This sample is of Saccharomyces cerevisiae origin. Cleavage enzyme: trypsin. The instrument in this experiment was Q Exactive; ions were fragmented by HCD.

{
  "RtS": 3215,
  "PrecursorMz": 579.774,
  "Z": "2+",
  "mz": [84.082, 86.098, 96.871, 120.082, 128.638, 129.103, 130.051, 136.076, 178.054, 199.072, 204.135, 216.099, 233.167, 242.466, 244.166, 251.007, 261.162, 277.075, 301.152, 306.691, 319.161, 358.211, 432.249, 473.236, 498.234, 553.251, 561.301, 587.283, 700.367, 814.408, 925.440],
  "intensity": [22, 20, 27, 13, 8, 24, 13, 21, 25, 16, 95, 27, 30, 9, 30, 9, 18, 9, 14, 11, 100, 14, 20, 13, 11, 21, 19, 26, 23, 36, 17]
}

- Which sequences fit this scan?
  [Acetyl]-SSQNLNDNPK
Estimated probability: 99%

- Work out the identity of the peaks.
  y2 (244.166) | y3 (358.211) | y4 (473.236) | y5 (587.283) | y6 (700.367) | y7 (814.408) | b1 (130.051) | y1-H2O (129.103) | y8-NH3 (925.440) | b2-H2O (199.072) | immonium K-NH3 (84.082) | immonium L/I (86.098)

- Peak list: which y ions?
  y2, y3, y4, y5, y6 and y7.

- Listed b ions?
  b1.

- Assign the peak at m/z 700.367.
  Ion: y6. m/z: 700.367. Corresponds to the last 6 residues (LNDNPK), charge 1+.

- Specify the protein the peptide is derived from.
  Protein SLF1 (SLF1, Q12034), residues 2 to 11.